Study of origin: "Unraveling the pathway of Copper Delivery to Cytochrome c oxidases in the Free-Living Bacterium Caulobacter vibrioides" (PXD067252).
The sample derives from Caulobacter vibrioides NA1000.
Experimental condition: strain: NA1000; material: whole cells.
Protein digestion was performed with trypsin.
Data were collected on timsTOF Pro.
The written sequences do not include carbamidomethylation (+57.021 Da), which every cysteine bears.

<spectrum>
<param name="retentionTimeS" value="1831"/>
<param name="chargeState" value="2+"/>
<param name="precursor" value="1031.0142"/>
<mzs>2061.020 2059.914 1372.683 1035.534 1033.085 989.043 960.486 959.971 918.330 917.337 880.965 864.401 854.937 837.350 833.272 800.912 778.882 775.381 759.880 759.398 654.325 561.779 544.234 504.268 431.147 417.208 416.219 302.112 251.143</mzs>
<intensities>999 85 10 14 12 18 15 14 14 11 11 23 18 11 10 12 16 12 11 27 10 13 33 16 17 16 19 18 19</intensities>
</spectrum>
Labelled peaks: 416.22 y4; 759.40 y13++; 302.11 b2 +WD; 544.23 b4 +EI; 1372.68 y12-NH3; 654.33 b5-H2O; 2061.02 precursor
Top hit: WDEIKPQVHHVEFPDGK
Confidence: about even, 60%
Neutral mass: 2060.014 Da